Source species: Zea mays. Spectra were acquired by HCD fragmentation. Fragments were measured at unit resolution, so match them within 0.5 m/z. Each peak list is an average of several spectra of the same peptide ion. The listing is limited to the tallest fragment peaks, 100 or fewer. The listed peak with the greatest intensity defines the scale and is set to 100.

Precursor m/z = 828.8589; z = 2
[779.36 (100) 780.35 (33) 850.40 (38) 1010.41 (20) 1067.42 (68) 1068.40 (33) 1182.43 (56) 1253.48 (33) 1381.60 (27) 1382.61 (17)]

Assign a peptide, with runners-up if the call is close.
QM(+15.99)QADGC(+57.02)APTAATYR
Assignment confidence: 0.99
Could also be: nothing close

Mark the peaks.
y7 779.36, y8 850.40, y9 1010.41, y10 1067.42, y11 1182.43, y12 1253.48, y13 1381.60, y7 isotope 780.35, y10 isotope 1068.40, y13 isotope 1382.61

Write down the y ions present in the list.
y7, y8, y9, y10, y11, y12 and y13.

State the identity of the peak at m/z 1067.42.
The m/z 1067.42 peak is y10, meaning the last 10 residues (GCAPTAATYR), charge 1+.

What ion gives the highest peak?
mz=779.36; ion=y7; description=the last 7 residues (PTAATYR), charge 1+